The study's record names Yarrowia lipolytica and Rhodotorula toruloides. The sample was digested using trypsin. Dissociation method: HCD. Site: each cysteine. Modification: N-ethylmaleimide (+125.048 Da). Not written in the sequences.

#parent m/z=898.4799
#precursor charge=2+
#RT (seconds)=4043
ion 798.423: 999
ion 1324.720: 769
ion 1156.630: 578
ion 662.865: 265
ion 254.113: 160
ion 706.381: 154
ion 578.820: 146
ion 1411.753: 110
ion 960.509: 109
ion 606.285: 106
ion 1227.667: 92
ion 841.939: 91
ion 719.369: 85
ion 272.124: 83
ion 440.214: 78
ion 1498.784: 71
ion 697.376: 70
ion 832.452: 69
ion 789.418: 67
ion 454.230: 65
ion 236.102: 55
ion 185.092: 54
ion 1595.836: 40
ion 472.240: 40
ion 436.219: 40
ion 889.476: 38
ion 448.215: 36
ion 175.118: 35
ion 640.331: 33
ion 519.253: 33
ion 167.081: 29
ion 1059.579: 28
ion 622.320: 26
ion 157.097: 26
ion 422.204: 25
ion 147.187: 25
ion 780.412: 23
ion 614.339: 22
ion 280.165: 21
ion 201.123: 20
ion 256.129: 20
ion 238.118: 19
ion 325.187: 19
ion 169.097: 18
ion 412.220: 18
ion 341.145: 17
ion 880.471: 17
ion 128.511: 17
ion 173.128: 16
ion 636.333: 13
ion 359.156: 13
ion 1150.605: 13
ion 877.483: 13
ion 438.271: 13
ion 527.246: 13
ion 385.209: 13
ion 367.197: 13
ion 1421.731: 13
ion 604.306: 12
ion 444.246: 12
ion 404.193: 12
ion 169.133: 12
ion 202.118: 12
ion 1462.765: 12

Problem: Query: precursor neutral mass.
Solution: The expression (m/z − 1.00728) × 2 evaluates to 1794.945 Da.

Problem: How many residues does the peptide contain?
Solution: 18 residues in total.

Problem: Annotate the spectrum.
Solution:
| m/z | ion |
|---|---|
| 175.118 | y1 +R |
| 448.215 | y4 +SAD |
| 519.253 | y5 +A |
| 606.285 | y6 +S |
| 719.369 | y7 +L |
| 832.452 | y8 +L |
| 960.509 | y9 +Q |
| 1059.579 | y10 +V |
| 1156.630 | y11 +P |
| 578.820 | y11++ |
| 1227.667 | y12 +A |
| 614.339 | y12++ |
| 1324.720 | y13 +P |
| 662.865 | y13++ |
| 1411.753 | y14 +S |
| 706.381 | y14++ |
| 1498.784 | y15 +S |
| 1595.836 | y16 +P |
| 798.423 | y16++ |
| 841.939 | y17++ +S |
| 201.123 | b2 +LS |
| 385.209 | b4 +PS |
| 472.240 | b5 +S |
| 640.331 | b7 +PA |
| 697.376 | y14-H2O++ |
| 789.418 | y16-H2O++ |
| 280.165 | b3-H2O |
| 367.197 | b4-H2O |
| 454.230 | b5-H2O |
| 622.320 | b7-H2O |
| 173.128 | a2 |
| 444.246 | a5 |
| 889.476 | parent-H2O++ |
| 157.097 | int SP-CO |
| 167.081 | int SP-H2O |
| 169.097 | int PA |
| 185.092 | int SP |
| 238.118 | int SPA-H2O |
| 254.113 | int SPS-H2O |
| 256.129 | int SPA |
| 272.124 | int SPS |
| 325.187 | int PVQ |
| 359.156 | int SPSS |
| 438.271 | int PVQL |
| 440.214 | int PSSPA |

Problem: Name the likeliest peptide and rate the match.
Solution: LSPSSPAPVQLLSASADR (confidence 99%)

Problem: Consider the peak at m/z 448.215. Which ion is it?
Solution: The peak at m/z 448.215 is assigned to y4, which represents the last 4 residues (SADR), charge 1+.